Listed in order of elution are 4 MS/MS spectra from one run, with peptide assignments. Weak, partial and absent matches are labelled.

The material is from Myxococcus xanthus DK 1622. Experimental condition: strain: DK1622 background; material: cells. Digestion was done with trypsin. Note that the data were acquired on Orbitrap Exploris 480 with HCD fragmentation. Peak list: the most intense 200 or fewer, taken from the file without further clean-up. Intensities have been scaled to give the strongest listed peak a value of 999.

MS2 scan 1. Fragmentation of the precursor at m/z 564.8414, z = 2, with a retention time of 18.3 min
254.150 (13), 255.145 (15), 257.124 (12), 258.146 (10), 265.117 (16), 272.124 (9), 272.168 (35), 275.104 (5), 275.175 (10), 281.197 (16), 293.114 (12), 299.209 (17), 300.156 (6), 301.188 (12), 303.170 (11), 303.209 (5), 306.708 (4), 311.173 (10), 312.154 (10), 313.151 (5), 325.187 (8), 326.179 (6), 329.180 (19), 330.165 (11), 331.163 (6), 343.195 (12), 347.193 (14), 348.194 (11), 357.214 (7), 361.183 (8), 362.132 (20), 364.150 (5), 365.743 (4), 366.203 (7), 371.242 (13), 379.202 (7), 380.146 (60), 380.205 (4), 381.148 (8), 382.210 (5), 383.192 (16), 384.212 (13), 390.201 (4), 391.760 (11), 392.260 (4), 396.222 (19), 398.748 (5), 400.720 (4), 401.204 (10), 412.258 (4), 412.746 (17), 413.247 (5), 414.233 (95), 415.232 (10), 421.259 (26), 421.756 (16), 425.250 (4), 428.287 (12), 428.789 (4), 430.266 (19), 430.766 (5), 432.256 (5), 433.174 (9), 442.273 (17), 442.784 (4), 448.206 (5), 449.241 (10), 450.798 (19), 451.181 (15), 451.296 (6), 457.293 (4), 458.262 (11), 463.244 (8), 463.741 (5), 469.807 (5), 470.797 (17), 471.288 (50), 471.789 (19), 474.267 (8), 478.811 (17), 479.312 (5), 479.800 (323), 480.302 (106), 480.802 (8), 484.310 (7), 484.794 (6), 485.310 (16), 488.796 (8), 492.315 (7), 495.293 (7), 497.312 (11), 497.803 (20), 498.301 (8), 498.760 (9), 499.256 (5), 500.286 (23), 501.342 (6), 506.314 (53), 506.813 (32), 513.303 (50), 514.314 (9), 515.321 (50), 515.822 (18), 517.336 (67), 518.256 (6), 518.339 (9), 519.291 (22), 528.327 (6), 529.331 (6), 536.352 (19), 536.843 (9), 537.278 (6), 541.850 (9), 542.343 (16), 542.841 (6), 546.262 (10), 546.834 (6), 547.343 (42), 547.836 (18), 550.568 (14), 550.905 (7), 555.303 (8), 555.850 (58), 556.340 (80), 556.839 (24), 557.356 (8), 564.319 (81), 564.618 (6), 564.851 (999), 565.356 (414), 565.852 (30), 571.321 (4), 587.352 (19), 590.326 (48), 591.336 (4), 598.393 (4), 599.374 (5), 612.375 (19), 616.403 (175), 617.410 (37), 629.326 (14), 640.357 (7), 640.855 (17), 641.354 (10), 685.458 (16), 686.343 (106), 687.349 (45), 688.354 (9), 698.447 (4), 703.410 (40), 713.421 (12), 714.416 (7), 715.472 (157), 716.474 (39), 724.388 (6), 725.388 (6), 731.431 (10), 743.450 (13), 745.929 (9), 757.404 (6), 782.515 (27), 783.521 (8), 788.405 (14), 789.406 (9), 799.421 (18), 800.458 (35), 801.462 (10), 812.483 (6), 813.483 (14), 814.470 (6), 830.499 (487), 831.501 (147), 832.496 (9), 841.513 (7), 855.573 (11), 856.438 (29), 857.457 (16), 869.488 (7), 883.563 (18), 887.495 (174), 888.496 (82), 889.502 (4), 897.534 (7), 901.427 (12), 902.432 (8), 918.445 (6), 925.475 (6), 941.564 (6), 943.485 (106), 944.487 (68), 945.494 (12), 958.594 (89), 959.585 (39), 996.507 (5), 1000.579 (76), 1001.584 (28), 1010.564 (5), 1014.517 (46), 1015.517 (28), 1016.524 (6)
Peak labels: 361.18 (y(3)) | 425.25 (b(5)-H2O) | 474.27 (y(4)) | 587.35 (y(5)) | 800.46 (y(8)) | 801.46 (y(8) 13C) | 869.49 (y(9)-H2O) | 887.50 (y(9)) | 888.50 (y(9) 13C) | 889.50 (y(9) 13C2) | 897.53 (b(9)) | 1000.58 (y(10)) | 1001.58 (y(10) 13C)
Candidate peptides:
* KLSGGVLLEGR (90%)
Another precursor seems to contribute: IASGLGEEVPR, charge 2, m/z 564.31; its peaks: 329.18 (b(4)) | 371.24 (y(3)) | 500.29 (y(4)) | 629.33 (y(5)) | 686.34 (y(6)) | 856.44 (b(9)) | 943.49 (y(9)) | 1014.52 (y(10))

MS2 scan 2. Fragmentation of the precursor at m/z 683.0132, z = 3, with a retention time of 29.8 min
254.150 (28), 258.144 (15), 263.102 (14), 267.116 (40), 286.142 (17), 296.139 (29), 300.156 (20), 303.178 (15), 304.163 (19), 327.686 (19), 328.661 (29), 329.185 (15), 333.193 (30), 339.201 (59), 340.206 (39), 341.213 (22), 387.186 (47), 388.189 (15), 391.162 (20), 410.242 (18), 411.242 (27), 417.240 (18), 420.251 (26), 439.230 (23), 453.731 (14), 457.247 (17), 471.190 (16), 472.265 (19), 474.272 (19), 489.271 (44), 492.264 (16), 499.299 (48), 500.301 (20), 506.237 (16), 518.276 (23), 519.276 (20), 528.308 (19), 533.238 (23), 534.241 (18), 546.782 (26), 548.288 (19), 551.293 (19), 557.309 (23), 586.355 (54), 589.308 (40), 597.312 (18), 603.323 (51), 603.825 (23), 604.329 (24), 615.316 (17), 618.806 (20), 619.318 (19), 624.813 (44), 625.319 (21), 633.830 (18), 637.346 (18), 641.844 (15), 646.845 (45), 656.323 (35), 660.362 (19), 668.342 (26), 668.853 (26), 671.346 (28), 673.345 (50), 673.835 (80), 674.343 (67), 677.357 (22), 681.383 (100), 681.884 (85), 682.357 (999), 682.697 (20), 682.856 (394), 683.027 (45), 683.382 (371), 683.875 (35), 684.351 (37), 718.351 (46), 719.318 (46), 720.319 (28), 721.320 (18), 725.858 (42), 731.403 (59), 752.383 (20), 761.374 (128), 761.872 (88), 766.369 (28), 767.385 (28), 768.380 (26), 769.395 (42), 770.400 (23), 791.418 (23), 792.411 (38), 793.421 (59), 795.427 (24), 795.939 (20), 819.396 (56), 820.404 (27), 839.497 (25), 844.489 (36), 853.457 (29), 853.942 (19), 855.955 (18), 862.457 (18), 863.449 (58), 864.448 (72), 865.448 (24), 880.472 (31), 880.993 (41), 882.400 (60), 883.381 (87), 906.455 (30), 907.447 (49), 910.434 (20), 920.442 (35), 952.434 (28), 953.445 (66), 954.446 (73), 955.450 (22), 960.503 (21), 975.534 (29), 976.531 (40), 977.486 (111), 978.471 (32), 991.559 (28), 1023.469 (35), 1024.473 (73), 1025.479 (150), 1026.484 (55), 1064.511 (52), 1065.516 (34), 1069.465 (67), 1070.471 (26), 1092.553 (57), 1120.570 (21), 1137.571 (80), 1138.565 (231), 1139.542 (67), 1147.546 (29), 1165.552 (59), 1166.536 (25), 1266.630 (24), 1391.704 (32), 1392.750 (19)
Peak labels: -
Candidate peptides: no peptide assigned

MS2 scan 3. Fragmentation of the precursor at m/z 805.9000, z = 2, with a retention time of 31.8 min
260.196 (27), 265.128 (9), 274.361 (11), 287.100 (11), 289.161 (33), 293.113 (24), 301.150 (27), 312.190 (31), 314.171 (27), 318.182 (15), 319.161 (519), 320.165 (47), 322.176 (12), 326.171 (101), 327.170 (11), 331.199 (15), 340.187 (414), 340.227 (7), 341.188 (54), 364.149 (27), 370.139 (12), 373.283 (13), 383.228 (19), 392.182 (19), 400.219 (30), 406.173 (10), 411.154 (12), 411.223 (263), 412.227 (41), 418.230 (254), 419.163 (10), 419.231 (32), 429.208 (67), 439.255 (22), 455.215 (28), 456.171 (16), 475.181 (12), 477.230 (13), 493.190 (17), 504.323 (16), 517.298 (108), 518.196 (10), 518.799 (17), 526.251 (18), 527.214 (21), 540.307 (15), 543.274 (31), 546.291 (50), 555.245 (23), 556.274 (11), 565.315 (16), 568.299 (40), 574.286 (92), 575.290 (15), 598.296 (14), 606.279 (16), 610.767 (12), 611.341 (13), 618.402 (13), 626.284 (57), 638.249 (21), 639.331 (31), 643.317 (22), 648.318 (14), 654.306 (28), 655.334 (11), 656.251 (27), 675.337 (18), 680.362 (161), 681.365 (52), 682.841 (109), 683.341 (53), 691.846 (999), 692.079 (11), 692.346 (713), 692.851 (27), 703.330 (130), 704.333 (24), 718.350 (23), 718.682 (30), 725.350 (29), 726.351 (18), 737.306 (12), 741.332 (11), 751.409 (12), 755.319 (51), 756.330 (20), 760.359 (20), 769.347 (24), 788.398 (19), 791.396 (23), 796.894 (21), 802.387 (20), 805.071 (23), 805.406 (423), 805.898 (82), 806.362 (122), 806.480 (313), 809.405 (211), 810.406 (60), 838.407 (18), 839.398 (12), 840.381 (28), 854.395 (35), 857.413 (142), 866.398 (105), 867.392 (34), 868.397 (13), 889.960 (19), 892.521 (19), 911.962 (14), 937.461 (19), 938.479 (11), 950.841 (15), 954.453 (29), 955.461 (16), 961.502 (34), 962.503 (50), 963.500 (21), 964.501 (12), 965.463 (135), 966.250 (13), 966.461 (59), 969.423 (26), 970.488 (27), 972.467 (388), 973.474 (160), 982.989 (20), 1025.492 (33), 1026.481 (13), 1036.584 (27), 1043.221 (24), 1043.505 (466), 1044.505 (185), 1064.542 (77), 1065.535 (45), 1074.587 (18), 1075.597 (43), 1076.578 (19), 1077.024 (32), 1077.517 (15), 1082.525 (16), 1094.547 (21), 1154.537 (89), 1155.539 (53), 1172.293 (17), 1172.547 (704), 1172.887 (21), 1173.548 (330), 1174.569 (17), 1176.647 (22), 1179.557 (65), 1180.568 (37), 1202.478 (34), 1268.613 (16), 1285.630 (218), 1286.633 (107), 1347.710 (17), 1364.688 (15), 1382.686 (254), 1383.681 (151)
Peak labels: -
Candidate peptides: unassigned

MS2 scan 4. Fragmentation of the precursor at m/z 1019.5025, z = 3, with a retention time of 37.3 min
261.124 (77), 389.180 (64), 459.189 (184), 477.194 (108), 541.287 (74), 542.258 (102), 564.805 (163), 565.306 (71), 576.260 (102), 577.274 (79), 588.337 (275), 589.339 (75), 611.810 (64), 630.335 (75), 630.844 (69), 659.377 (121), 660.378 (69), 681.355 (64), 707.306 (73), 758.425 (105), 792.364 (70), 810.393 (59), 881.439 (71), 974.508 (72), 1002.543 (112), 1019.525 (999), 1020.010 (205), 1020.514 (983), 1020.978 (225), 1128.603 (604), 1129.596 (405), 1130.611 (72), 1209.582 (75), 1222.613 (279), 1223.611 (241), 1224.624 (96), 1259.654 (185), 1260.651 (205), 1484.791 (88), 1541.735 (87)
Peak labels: -
Candidate peptides: unassigned